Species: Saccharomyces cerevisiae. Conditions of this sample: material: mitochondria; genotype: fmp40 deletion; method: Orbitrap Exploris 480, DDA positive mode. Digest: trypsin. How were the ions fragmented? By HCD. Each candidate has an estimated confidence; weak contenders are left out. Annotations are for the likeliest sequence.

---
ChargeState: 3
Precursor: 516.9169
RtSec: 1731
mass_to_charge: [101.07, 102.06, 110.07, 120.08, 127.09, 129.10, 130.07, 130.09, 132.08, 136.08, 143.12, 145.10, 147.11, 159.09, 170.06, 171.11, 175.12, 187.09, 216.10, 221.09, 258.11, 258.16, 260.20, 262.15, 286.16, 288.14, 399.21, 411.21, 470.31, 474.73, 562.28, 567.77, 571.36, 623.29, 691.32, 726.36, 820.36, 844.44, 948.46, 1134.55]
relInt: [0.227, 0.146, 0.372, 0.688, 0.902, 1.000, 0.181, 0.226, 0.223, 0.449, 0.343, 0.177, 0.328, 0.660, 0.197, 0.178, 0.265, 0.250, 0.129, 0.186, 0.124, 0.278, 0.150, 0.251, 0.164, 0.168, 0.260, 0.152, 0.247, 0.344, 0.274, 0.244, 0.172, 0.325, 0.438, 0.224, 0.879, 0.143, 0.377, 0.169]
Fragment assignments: 175.12 [y1]; 262.15 [y2]; 399.21 [y3]; 562.28 [y4]; 691.32 [y5]; 820.36 [y6]; 948.46 [y7]; 474.73 [y7²⁺]; 1134.55 [y8]; 286.16 [b2]; 623.29 [y9-H2O²⁺]; 102.06 [Imm-E]; 110.07 [Imm-H]; 136.08 [Imm-Y]; 159.09 [Imm-W]
Rank 1: VWEWKEEYHSR (prob. 0.99)
PTMs: none
Elemental formula: C72H97N19O20
Monoisotopic mass: 1547.7157 Da
Precursor error: +8.5 ppm
Bond coverage: 9 of 10
Protein: Valine--tRNA ligase, mitochondrial (VAS1, P07806)
Position in protein: 262-272
Species: Saccharomyces cerevisiae
Neutral mass: 1547.729 Da